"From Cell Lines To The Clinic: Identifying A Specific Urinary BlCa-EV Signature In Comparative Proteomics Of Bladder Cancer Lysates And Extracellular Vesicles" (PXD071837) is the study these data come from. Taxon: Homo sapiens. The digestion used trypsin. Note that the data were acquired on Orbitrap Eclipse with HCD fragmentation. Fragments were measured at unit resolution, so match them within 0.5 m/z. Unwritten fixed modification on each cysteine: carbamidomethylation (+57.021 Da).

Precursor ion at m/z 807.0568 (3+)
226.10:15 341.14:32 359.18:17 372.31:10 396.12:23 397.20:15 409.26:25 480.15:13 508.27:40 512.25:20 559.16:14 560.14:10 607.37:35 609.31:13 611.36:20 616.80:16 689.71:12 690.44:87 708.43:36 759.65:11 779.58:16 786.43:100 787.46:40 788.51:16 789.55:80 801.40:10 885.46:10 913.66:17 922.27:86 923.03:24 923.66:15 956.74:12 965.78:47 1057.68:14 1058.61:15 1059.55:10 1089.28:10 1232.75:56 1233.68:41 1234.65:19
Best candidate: ENDMSPSNNVVPIHVPPTTENK (prob. 90%)
Elemental formula: C102H163N29O37S
Theoretical neutral mass: 2418.1485 Da
Bond coverage: 6 of 21
Protein match: Ras-related protein Rab-11A (RAB11A, P62491)
Position in protein: 186-207
Organism: Homo sapiens
Measured neutral mass: 2418.149 Da
Order not shown by the fragments: E1-D3, P6-V11, P12-H14, P16-K22
Fragment matches: [(226.10, "b2-H2O"), (341.14, "b3-H2O"), (359.18, "b3"), (372.31, "y3-H2O"), (559.16, "b5-H2O"), (616.80, "y11²⁺"), (690.44, "b13-H2O²⁺"), (786.43, "y7"), (787.46, "y7 13C"), (801.40, "prec-H2O³⁺"), (885.46, "y8"), (922.27, "y17²⁺"), (965.78, "y18²⁺"), (1232.75, "y11"), (1233.68, "y11 13C")]